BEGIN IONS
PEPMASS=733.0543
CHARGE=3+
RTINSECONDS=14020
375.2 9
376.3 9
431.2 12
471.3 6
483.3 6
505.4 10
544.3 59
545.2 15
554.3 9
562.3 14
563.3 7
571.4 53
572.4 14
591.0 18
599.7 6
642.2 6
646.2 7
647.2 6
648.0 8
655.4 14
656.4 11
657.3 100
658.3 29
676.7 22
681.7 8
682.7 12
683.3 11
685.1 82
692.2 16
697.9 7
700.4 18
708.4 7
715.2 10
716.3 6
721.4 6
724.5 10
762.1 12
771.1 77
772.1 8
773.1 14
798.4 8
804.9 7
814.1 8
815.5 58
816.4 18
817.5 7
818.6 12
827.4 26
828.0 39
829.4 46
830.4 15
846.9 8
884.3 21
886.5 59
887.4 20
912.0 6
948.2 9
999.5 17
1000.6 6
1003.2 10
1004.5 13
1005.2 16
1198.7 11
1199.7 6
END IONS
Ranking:
#1 (ac)-M(ox)LQLIATPSNALADEPVSIR, 99%
Modified residues: acetylation on the N-terminus and oxidation on M1 | Error: -2.3 ppm | Share of listed intensity explained: 75% | Bond coverage: 12 of 19 | Neutral mass: 2196.141 Da
Assigned peaks: 657.3 b5, 685.1 y13 2+, 771.1 y15 2+, 886.5 y8, 544.3 b4, 815.5 y7, 571.4 y5, 829.4 b7, 658.3 b5 iso1, 827.4 y16 2+, 884.3 y17 2+, 887.4 y8 iso1, 591.0 b11-H2O 2+, 816.4 y7 iso1, 700.4 y6, 999.5 y9, 692.2 b13 2+, 545.2 b4 iso1, 830.4 b7 iso1, 572.4 y5 iso1, 1004.5 y19 2+, 431.2 b3, 818.6 y16-H2O 2+, 1198.7 b11, 683.3 y6-NH3 or b13-H2O 2+, 1003.2 b19-H2O 2+, 554.3 y5-NH3, 948.2 y18 2+, 375.2 y3, 798.4 y7-NH3, 814.1 b15 2+, 804.9 b15-H2O 2+, 1199.7 b11 iso1, 1000.6 y9 iso1, 912.0 b17 2+

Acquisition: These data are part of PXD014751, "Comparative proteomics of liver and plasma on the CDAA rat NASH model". The material is from Rattus norvegicus. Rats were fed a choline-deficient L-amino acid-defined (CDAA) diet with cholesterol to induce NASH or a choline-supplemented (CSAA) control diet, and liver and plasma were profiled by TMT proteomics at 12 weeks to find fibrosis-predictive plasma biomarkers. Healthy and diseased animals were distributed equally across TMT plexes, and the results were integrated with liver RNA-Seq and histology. Recorded for this sample: strain: Han Wistar (RjHan:WI); time: 12 weeks on diet; diet: CDAA and CSAA animals mixed in one TMT plex. Digestion: trypsin. The mass spectrometer used was Orbitrap Fusion Lumos, with CID as the fragmentation method. MS2 resolution: low (0.5 m/z tolerance).